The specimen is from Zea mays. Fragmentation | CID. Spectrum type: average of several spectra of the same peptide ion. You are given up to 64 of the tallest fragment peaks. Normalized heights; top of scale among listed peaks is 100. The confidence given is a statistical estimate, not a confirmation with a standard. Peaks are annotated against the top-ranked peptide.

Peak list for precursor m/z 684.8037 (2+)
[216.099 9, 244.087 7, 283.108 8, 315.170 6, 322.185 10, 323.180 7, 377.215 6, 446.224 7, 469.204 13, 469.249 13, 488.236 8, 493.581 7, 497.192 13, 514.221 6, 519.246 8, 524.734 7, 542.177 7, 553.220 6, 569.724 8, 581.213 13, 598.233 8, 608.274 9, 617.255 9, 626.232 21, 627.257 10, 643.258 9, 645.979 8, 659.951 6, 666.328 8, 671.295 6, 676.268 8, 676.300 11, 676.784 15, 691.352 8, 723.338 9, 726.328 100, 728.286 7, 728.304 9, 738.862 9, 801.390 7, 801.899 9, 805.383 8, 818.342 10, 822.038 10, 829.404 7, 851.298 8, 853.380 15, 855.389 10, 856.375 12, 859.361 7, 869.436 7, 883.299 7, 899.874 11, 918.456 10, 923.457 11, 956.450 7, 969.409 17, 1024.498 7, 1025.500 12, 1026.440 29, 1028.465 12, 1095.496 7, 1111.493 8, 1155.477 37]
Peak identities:
- y2+, 322.185
- y3+, 469.249
- y5+, 726.328
- y6+, 855.389
- y7+, 969.409
- y8+, 1026.440
- y9+, 1155.477
- b5+, 514.221
- b6+, 643.258
- y9-NH3++, 569.724
- b5-NH3+, 497.192
- b6-NH3+, 626.232
- b8-NH3+, 883.299
- a3+, 315.170
- prec-NH3++, 676.300
- NE-CO internal, 216.099
- NE internal, 244.087
ID: VNEGNEPC(+57.02)FFR 0.99
Modified residues: carbamidomethylation on C8